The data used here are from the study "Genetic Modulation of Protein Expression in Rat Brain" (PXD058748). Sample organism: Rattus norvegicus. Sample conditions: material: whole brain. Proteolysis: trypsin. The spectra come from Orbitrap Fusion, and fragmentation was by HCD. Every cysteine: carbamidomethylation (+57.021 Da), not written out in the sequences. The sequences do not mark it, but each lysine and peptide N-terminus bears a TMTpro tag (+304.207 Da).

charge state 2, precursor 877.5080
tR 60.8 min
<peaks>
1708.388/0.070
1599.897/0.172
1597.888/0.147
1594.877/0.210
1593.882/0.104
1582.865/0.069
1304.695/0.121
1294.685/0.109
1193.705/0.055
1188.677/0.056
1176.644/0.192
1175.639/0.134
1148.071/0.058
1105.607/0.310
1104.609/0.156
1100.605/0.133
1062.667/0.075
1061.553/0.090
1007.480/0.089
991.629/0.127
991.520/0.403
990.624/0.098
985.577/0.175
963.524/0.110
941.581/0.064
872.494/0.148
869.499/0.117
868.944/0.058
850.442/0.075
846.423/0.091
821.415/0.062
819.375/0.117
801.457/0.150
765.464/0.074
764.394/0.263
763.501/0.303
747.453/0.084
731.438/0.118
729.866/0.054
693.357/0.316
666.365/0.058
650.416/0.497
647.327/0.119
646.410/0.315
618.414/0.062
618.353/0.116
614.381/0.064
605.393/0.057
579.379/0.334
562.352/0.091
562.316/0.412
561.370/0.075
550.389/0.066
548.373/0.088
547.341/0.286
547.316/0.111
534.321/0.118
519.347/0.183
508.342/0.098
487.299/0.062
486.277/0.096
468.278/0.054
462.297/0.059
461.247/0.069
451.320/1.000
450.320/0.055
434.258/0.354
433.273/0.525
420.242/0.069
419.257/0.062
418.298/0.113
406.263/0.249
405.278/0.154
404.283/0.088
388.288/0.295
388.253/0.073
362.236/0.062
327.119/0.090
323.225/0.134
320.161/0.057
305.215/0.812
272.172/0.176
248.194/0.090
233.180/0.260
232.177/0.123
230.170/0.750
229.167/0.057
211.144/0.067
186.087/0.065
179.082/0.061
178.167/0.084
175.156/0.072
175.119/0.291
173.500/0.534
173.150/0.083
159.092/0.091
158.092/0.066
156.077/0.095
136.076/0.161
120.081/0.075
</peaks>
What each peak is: 451.320 is y(1) +K, 579.379 is y(2) +Q, 650.416 is y(3) +A, 763.501 is y(4) +L, 990.624 is y(6) +NI, 433.273 is b(1) +Q, 562.316 is b(2) +E, 693.357 is b(3) +M, 764.394 is b(4) +A, 991.520 is b(6) +NI, 1104.609 is b(7) +L, 1175.639 is b(8) +A, 561.370 is y(2)-H2O, 562.352 is y(2)-NH3, 487.299 is y(6)-NH3^2, 405.278 is a(1), 534.321 is a(2), 963.524 is a(6), 305.215 is intact tag, 1176.644 is b(8) 13C
First choice: QEMANILAQK [almost certain]
Formula: C64[13C]14H134N16[15N]4O22S
Theoretical neutral mass: 1753.0053 Da
Bonds covered: 8 of 9
Protein: Engulfment and cell motility 1 (Elmo1, D3ZY46)
Order not fixed by the main ion series: N5-I6